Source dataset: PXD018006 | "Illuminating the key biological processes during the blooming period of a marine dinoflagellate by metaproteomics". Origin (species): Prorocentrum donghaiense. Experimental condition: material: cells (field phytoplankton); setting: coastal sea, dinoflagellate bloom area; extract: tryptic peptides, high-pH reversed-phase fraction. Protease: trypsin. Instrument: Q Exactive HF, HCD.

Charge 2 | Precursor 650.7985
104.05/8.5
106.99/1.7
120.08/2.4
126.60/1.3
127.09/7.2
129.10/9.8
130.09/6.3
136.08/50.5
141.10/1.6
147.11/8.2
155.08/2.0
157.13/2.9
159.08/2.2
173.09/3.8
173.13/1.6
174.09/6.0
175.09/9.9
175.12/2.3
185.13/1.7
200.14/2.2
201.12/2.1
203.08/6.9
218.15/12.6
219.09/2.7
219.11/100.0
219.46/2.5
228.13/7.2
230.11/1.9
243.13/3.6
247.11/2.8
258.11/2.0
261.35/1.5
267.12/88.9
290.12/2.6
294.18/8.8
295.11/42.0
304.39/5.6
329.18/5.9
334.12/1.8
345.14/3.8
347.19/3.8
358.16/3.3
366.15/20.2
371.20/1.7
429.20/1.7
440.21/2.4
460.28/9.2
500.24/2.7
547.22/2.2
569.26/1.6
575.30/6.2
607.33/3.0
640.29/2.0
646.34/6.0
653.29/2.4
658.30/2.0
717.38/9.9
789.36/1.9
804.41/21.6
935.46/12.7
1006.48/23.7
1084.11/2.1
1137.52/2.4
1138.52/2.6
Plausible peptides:
- YMAMSAADLEAK 99%
PTMs: none; Chemical formula: C55H89N13O19S2; Mass error: -1.1 ppm; Share of listed intensity explained: 65%; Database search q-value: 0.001; Source protein: Thioredoxin domain-containing protein (PCOR1329_LOCUS62694, A0ABN9W3L8); Stretches of unproven order: none
Annotated peaks:
104.05 → M immonium
129.10 → y1-H2O
130.09 → y1-NH3
136.08 → Y immonium
147.11 → y1
159.08 → SA internal
175.09 → MA-CO internal
200.14 → y2-H2O
201.12 → y2-NH3
203.08 → MA internal
218.15 → y2
230.11 → SAA internal
243.13 → LE internal
258.11 → AAD internal
267.12 → a2
290.12 → AMS internal
295.11 → b2
329.18 → y3-H2O
334.12 → MAM internal
345.14 → SAAD internal
347.19 → y3
358.16 → DLE internal
366.15 → b3
429.20 → ADLE internal
460.28 → y4
575.30 → y5
646.34 → y6
717.38 → y7
804.41 → y8
1006.48 → y10
1137.52 → y11
1138.52 → y11 iso1